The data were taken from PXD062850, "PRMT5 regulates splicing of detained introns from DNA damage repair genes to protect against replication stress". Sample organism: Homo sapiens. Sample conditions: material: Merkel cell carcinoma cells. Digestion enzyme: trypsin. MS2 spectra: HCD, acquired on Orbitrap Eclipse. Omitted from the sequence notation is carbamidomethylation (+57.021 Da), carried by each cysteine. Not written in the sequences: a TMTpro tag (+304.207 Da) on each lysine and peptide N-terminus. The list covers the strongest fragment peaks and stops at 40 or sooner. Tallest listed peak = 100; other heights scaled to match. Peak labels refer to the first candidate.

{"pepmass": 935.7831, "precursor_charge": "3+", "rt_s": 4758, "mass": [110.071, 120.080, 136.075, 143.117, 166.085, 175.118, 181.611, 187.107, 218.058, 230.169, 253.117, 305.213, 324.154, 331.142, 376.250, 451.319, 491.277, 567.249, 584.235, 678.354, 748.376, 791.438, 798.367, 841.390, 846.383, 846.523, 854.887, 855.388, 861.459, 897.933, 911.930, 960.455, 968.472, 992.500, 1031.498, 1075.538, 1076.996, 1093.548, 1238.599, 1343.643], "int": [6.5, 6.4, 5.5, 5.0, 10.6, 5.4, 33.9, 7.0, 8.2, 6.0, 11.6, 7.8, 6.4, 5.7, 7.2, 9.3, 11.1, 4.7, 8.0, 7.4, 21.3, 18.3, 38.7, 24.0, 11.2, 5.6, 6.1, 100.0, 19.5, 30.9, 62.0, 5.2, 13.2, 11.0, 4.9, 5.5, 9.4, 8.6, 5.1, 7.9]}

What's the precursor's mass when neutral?
2804.327 Da = 3 × (m/z − 1.00728).

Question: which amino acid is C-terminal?
F (phenylalanine).

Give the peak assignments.
110.071 (imm(H)), 120.080 (imm(F)), 136.075 (imm(Y)), 166.085 (y(1)+), 187.107 (int SV), 218.058 (int CG), 253.117 (y(2)+), 305.213 (cleaved tag), 331.142 (int ICG), 376.250 (b(1)+), 491.277 (b(2)+), 748.376 (b(4)+), 798.367 (b(11)++), 846.383 (b(12)-H2O++), 855.388 (b(12)++), 861.459 (b(5)+), 911.930 (b(13)++), 968.472 (b(14)++), 992.500 (b(6)+), 1075.538 (b(7)-H2O+), 1076.996 (b(16)++), 1093.548 (b(7)+), 1238.599 (b(8)-H2O+), 1343.643 (b(9)+)

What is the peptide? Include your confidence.
  ADQELMTYSHDNIICGITSVSF, 99%

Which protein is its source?
Guanine nucleotide-binding protein G(I)/G(S)/G(T) subunit beta-1 (GNB1, P62873), residues 257 to 278.

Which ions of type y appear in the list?
y1 and y2.